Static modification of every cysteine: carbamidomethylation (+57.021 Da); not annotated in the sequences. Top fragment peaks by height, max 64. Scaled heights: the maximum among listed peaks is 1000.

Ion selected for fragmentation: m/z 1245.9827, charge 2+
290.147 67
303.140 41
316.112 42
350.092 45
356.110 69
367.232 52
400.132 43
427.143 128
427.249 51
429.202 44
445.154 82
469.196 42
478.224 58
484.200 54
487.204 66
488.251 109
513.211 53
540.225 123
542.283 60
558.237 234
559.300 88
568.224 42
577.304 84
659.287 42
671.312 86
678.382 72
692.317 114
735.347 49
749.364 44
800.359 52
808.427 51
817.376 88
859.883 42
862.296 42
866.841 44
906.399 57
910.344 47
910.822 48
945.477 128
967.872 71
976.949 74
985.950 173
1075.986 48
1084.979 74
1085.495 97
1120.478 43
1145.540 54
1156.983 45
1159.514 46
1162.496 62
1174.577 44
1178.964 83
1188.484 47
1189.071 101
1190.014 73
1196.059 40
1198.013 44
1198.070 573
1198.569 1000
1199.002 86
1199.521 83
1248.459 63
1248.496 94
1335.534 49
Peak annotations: {"290.147": "y2 +DR", "478.224": "y4 +ST", "692.317": "y6 +DV", "910.822": "y16++", "445.154": "b4", "558.237": "b5 +L", "800.359": "b7 +LE", "356.110": "b3-H2O", "427.143": "b4-H2O", "540.225": "b5-H2O"}
Putative peptide: EEDALLEN(+0.98)GSQSNES(+79.97)DDVSTDR (0.35); or EEDALLENGSQSN(+0.98)ES(+79.97)DDVSTDR (0.25); or EEDALLENGSQSNES(+79.97)DDVSTDR at M+1 (0.10); or EEDALLENGSQ(+0.98)SNES(+79.97)DDVSTDR (0.10)
Measured neutral mass: 2489.951 Da

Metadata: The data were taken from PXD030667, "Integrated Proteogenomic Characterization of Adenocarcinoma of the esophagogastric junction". The sample under study is from Homo sapiens. Protease used: trypsin. Instrument for these spectra: autoflex.